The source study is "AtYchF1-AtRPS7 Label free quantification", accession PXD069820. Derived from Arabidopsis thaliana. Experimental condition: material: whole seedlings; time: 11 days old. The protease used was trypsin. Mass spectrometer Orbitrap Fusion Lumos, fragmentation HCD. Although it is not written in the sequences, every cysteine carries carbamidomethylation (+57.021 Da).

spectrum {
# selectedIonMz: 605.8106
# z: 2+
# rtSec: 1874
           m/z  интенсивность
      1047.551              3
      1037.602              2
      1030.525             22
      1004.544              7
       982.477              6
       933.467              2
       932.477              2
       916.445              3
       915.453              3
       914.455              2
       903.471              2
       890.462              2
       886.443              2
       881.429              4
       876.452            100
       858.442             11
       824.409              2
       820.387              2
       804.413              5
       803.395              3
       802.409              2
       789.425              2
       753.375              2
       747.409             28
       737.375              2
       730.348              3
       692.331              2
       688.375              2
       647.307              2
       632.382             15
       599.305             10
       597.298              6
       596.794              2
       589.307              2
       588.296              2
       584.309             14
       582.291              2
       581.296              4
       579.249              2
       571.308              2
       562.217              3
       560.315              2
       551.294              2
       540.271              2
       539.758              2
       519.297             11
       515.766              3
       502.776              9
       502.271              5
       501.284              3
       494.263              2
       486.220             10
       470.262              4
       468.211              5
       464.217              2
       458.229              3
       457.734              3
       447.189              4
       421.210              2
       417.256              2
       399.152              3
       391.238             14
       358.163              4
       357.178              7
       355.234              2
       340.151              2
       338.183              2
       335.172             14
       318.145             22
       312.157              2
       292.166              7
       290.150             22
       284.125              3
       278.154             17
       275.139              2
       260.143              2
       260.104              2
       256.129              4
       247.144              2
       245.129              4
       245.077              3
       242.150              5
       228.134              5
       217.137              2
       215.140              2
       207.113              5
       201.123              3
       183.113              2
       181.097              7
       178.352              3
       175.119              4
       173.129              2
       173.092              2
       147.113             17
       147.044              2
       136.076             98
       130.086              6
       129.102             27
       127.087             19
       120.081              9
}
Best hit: (carb)-YKEDIQLMK
Reliability: 75%
Peaks accounted for:
y(1)	147.113
y(2)	278.154
y(3)	391.238
y(4)	519.297
y(5)	632.382
y(6)	747.409
y(7)	876.452
y(8)	1004.544
y(8)^2	502.776
b(2)	335.172
b(3)	464.217
b(5)	692.331
b(6)	820.387
b(7)	933.467
y(1)-H2O	129.102
y(1)-NH3	130.086
y(2)-H2O	260.143
y(4)-H2O	501.284
y(4)-NH3	502.271
y(7)-H2O	858.442
y(8)-NH3^2	494.263
b(2)-NH3	318.145
b(3)-NH3	447.189
b(4)-NH3	562.217
b(7)-H2O	915.453
b(7)-NH3	916.445
b(7)-H2O^2	458.229
prec-NH3^2	597.298
internal-IQ	242.150
internal-ED	245.077
internal-EDI-H2O	340.151
internal-IQL	355.234
internal-DIQ	357.178
internal-EDI	358.163
internal-DIQL	470.262
internal-EDIQ	486.220
Y immonium	136.076